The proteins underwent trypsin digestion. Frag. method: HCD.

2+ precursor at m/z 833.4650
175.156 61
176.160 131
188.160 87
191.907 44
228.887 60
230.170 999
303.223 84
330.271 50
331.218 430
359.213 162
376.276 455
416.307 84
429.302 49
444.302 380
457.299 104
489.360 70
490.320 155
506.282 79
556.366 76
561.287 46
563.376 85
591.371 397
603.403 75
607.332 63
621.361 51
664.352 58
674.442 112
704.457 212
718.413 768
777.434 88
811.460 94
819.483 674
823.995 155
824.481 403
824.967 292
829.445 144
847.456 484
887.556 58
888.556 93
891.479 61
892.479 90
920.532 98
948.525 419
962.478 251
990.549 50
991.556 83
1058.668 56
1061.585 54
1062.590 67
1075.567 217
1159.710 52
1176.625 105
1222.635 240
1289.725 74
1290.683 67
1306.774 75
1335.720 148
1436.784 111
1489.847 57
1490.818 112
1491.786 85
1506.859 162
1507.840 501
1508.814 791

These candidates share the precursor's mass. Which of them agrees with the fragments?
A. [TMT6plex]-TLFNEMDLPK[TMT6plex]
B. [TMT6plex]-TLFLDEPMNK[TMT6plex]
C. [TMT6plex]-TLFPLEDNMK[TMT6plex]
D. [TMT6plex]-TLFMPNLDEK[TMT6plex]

Result: B, [TMT6plex]-TLFLDEPMNK[TMT6plex]. The number of matched b and y ions is 8 for A, 16 for B, 9 for C and 9 for D.

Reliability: 99%
Fragment ions:
376.276	y1
490.320	y2
621.361	y3
718.413	y4
847.456	y5
962.478	y6
1075.567	y7
1222.635	y8
1335.720	y9
331.218	b1
444.302	b2
591.371	b3
704.457	b4
819.483	b5
948.525	b6
1176.625	b8
829.445	y5-H2O
303.223	a1
416.307	a2
563.376	a3
920.532	a6
230.170	cleaved tag